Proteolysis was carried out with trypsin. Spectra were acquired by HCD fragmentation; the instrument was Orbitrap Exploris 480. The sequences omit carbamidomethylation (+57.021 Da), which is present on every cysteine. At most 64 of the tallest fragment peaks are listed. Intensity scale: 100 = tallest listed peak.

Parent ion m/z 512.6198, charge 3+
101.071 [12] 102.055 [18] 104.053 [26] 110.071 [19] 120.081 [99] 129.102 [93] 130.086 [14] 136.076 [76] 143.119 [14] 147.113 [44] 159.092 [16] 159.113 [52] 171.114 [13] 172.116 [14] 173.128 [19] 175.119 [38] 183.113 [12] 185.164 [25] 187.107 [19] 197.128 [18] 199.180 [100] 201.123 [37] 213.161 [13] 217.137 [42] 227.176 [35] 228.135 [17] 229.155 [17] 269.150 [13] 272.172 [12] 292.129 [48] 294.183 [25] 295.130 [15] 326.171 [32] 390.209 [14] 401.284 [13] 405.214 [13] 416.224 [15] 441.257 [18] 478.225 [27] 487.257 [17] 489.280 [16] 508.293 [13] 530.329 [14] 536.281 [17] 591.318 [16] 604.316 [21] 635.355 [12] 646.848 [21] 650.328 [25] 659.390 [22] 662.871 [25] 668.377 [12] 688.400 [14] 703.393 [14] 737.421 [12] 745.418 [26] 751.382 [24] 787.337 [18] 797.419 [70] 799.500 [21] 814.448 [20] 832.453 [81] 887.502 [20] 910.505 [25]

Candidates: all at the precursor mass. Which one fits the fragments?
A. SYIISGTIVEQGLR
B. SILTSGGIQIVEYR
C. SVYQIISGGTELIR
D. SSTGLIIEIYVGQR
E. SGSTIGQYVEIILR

SVYQIISGGTELIR, option C. Matched b and y ions per candidate: 1 for A, 4 for B, 9 for C, 2 for D and 2 for E.

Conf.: near certain
Peaks accounted for:
| m/z | ion |
|---|---|
| 175.119 | y1 |
| 401.284 | y3 |
| 530.329 | y4 |
| 688.400 | y6 |
| 745.418 | y7 |
| 832.453 | y8 |
| 187.107 | b2 |
| 478.225 | b4 |
| 591.318 | b5 |
| 814.448 | y8-H2O |
| 159.113 | a2 |
| 405.214 | int. YQI |
| 101.071 | Imm-Q |
| 102.055 | Imm-E |
| 136.076 | Imm-Y |